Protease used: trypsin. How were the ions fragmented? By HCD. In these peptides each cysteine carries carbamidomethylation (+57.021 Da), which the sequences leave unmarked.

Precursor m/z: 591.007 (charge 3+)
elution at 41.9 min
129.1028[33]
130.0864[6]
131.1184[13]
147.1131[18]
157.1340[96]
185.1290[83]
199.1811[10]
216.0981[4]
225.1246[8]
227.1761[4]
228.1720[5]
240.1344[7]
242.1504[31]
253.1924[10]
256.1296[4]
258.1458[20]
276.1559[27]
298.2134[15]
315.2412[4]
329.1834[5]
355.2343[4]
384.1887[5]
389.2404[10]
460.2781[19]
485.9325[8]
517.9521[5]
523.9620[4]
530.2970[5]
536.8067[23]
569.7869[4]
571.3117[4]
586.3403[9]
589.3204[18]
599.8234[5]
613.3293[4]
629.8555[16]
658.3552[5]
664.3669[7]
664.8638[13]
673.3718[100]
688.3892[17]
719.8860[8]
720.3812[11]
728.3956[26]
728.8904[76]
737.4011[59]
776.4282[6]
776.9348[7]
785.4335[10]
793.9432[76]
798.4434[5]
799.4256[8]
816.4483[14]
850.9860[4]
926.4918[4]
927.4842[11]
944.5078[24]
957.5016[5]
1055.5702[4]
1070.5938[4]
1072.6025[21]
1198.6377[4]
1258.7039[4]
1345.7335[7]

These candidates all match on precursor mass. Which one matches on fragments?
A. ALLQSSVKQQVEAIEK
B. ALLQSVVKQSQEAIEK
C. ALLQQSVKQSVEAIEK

A, ALLQSSVKQQVEAIEK.

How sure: 99%
Fragment annotation:
- y1-H2O, 129.1028
- y1-NH3, 130.0864
- y1, 147.1131
- a2, 157.1340
- b2, 185.1290
- int(LL-CO), 199.1811
- int(QS), 216.0981
- int(LL), 227.1761
- int(VK), 228.1720
- int(LQ), 242.1504
- y2-H2O, 258.1458
- y2, 276.1559
- b3, 298.2134
- int(LQS), 329.1834
- int(LLQ), 355.2343
- y3, 389.2404
- y4, 460.2781
- y9++, 536.8067
- y5-H2O, 571.3117
- y10++, 586.3403
- y5, 589.3204
- y11++, 629.8555
- y12-H2O++, 664.3669
- y12-NH3++, 664.8638
- y12++, 673.3718
- y6, 688.3892
- y13-H2O++, 728.3956
- y13-NH3++, 728.8904
- y13++, 737.4011
- y14-NH3++, 785.4335
- y14++, 793.9432
- y7-H2O, 798.4434
- y7-NH3, 799.4256
- y7, 816.4483
- y8-H2O, 926.4918
- y8-NH3, 927.4842
- y8, 944.5078
- y9-NH3, 1055.5702
- y9, 1072.6025
- y11, 1258.7039
- y12, 1345.7335